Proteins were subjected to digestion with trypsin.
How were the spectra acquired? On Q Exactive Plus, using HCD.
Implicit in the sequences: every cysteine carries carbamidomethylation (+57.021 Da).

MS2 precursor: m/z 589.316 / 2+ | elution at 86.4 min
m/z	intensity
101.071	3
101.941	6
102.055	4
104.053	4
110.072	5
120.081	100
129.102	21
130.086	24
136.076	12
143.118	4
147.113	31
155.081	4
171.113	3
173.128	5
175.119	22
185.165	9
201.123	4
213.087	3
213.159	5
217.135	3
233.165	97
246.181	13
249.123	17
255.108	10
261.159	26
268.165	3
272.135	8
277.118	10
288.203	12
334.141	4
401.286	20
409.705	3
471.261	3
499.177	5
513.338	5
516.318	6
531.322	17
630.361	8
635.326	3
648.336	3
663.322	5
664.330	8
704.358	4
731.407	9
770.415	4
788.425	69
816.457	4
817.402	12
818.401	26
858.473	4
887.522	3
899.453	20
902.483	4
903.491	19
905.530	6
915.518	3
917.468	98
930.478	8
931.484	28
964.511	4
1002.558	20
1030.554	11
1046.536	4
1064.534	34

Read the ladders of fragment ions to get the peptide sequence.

From precursor m/z 589.316 and charge 2+, the neutral mass comes to 1176.617 Da.

Starting from water plus a proton (19.018), the y series reads from the C-terminus:
y1 175.119: +156.101 = R
y2 288.203: +113.084 = L/I
y3 401.286: +113.083 = L/I
y4 516.318: +115.032 = D
y5 630.361: +114.043 = N
y6 731.407: +101.046 = T
y7 788.425: +57.018 = G
y8 917.468: +129.043 = E
y9 1064.534: +147.066 = F
Difference between MH+ and the last y ion: 113.09 = L/I

The matched sequence, IFEGTNDILR, has a theoretical mass of 1176.614 Da. Telling L from I takes more than these masses.

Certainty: 0.99
Fragment matches: 175.12 (y1) | 288.20 (y2) | 401.29 (y3) | 516.32 (y4) | 630.36 (y5) | 731.41 (y6) | 788.43 (y7) | 917.47 (y8) | 1064.53 (y9) | 261.16 (b2) | 770.42 (y7-H2O) | 899.45 (y8-H2O) | 233.17 (a2) | 249.12 (internal FE-CO) | 277.12 (internal FE) | 334.14 (internal FEG) | 102.06 (imm(E)) | 120.08 (imm(F))